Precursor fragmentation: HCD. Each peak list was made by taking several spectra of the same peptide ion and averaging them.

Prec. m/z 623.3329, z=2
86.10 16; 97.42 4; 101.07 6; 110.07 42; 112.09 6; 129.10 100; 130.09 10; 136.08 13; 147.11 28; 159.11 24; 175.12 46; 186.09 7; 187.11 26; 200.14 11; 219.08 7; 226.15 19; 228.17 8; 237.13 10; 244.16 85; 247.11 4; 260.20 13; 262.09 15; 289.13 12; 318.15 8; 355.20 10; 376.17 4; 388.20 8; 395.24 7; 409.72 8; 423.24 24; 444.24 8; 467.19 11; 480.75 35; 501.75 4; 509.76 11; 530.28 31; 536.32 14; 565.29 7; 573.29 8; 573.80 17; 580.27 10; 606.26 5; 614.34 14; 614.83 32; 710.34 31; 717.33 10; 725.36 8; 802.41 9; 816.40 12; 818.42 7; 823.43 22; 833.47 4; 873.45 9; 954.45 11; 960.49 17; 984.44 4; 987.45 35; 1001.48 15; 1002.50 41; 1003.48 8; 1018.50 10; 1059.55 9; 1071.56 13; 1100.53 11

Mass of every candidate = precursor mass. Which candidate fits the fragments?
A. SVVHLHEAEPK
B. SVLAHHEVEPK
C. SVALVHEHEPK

A
Matching b and y ions: 16 for A, 8 for B and 8 for C.

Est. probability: 99%
Fragment assignments: 129.10: y1-H2O | 244.16: y2 | 110.07: imm(H) | 1002.50: b9 | 480.75: y8^2 | 710.34: y6 | 530.28: y9^2 | 147.11: y1 | 187.11: b2 | 423.24: b4 | 159.11: a2 | 823.43: y7 | 226.15: y2-H2O | 960.49: y8 | 86.10: imm(L/I) | 536.32: b5 | 467.19: int(HEAE) | 237.13: int(VH) | 355.20: y3-H2O | 130.09: y1-NH3 | 873.45: b8 | 1059.55: y9 | 444.24: y4 | 573.29: y5 | 388.20: int(HLH) | 1003.48: b9 M+1 | 395.24: a4 | 501.75: b9^2